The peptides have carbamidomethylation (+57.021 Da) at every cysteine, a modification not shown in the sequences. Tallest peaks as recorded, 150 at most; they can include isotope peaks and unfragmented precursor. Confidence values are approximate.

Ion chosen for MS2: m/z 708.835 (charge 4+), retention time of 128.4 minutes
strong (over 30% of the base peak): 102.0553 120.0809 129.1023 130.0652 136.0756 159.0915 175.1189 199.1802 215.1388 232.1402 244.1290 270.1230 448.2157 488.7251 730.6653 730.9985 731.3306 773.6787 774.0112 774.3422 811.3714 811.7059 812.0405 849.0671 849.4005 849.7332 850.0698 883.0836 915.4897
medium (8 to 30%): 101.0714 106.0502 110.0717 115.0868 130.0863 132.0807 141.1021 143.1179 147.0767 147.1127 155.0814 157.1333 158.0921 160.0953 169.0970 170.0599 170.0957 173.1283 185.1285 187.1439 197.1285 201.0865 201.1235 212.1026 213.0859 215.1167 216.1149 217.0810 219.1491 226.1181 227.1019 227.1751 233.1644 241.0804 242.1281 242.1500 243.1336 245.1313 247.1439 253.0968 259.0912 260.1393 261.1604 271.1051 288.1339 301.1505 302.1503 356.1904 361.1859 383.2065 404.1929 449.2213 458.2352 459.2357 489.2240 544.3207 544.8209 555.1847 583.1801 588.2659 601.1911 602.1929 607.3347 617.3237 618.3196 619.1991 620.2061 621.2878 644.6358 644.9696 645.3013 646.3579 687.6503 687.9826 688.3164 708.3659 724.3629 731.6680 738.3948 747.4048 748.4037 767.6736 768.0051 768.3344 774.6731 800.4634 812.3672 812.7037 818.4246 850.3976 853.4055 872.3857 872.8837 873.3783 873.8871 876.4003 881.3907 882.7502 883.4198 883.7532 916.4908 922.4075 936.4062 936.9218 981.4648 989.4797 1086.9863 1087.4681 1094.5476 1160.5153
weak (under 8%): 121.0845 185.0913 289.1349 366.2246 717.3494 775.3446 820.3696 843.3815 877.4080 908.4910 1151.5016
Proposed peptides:
1) WTLLEEEAVGWQEREQREDSEGR - 0.99
Protein: Apolipoprotein B receptor (APOBR, Q0VD83)
Assignments: 101.0714 immonium Q; 102.0553 immonium E; 158.0921 y1-NH3; 159.0915 immonium W; 160.0953 immonium W+i; 175.1189 y1; 215.1167 y2-NH3; 232.1402 y2; 260.1393 a2; 270.1230 b2-H2O; 288.1339 b2; 289.1349 b2+i; 361.1859 y3; 383.2065 b3-H2O; 448.2157 y4; 449.2213 y4+i; 488.7251 y8^2; 489.2240 y8^2+i; 644.6358 y16^3; 644.9696 y16^3+i; 645.3013 y16^3+2i; 687.6503 y17^3; 687.9826 y17^3+i; 688.3164 y17^3+2i; 730.6653 y18^3; 730.9985 y18^3+i; 731.3306 y18^3+2i; 731.6680 y18^3+3i; 773.6787 y19^3; 774.0112 y19^3+i; 774.3422 y19^3+2i; 774.6731 y19^3+3i; 811.3714 y20^3; 811.7059 y20^3+i; 812.0405 y20^3+2i; 849.0671 y21^3; 849.4005 y21^3+i; 849.7332 y21^3+2i; 850.0698 y21^3+3i; 872.3857 y14-H2O^2; 872.8837 y14-NH3^2; 873.3783 y14-NH3^2+i; 873.8871 y14-NH3^2+2i; 881.3907 y14^2; 882.7502 y22^3; 883.0836 y22^3+i; 883.4198 y22^3+2i; 883.7532 y22^3+3i; 1086.9863 y18-NH3^2; 1087.4681 y9-H2O; 1151.5016 y19-NH3^2

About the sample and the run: The sample was obtained from Homo sapiens. The sample: material: peripheral blood mononuclear cells; treatment: inflammatory stimulation plus dexamethasone; extract: cytoplasmic proteins. For digestion, trypsin was used. Tandem mass spectra were obtained by HCD.